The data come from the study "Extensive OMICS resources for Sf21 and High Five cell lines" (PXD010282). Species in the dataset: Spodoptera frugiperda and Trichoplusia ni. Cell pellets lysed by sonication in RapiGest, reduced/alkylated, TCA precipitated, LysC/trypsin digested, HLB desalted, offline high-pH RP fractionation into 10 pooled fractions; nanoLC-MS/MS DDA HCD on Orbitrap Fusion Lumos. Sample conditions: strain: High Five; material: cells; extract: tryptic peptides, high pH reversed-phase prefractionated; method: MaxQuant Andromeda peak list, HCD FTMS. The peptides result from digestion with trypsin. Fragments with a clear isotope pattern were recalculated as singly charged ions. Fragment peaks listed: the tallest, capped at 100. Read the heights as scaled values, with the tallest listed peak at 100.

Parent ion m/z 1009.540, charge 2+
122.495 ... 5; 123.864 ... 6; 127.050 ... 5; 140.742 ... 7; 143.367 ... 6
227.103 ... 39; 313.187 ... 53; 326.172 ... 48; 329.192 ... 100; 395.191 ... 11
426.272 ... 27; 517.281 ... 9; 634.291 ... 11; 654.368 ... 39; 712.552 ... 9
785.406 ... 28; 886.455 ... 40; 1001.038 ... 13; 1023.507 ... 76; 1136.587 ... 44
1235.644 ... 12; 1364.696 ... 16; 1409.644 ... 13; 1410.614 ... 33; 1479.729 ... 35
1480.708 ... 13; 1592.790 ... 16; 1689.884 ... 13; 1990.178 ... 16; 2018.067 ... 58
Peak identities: 329.19: y3 | 1023.51: y9 | 2018.07: parent | 313.19: b3 | 326.17: int(PID) | 1136.59: y10 | 886.46: y8 | 654.37: y6 | 1479.73: y13 | 785.41: y7 | 426.27: b4 | 1592.79: y14 | 1364.70: y12 | 1001.04: parent-NH3^2 | 1689.88: b15 | 1235.64: y11
Proposed peptide: ALQLLDEVLHTMPIDGPR - almost certain, 99%
Matched intensity: 77%
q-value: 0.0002